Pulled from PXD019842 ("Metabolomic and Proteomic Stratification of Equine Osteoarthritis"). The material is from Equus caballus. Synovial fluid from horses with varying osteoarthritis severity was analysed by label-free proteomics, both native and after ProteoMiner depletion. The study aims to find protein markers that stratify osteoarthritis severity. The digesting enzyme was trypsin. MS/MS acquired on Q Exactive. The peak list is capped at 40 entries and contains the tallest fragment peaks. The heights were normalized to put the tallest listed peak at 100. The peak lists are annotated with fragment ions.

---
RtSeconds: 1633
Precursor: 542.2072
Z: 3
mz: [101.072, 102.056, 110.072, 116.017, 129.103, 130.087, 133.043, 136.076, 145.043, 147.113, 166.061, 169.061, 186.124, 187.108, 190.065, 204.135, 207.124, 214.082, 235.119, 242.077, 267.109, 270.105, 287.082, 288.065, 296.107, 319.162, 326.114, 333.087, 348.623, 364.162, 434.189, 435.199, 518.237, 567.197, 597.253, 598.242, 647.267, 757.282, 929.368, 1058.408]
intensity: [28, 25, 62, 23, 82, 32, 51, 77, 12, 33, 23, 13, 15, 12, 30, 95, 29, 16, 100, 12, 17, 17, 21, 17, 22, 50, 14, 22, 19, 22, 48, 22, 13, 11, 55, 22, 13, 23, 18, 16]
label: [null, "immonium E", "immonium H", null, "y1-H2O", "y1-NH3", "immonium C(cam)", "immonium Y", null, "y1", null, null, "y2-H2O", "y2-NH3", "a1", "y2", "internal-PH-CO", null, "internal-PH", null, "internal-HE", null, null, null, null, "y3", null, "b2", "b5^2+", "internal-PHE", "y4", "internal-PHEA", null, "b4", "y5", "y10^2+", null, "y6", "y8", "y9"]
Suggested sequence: [Carbamidomethyl]-C[Carbamidomethyl]DPHEATC[Carbamidomethyl]YDDGK
ID confidence: 0.70
Lower-ranked matches: other (0.30)
Measured neutral mass: 1623.600 Da